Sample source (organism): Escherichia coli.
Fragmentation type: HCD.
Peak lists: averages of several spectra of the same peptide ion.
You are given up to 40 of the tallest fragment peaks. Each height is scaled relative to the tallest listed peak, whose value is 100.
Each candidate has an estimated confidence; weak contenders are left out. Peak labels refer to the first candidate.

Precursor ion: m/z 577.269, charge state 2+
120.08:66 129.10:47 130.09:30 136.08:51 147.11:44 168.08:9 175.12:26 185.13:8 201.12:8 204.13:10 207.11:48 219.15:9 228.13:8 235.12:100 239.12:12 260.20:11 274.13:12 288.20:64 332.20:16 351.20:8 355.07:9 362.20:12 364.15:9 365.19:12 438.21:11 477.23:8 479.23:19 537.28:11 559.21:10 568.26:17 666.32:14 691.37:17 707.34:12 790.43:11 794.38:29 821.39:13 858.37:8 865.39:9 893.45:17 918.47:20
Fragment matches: [(147.11, "y1"), (365.19, "y3"), (479.23, "y4"), (707.34, "y6"), (821.39, "y7"), (129.10, "y1-H2O"), (130.09, "y1-NH3"), (168.08, "b2-H2O"), (559.21, "b5-NH3"), (858.37, "b8-H2O"), (568.26, "precursor-H2O++"), (120.08, "F immonium")]
Top hit: QGFNEVNSMK, probability 99%
PTMs: none
Formula: C48H76N14O17S
Calculated mass: 1152.5234 Da
Cleavages seen: 5 of 9
Protein: Sensor histidine kinase BtsS (btsS, P0AD14)
Residues: 225-234
Protein's organism: Escherichia coli
Stretches of unproven order: Q1-F3, E5-V6, S8-M9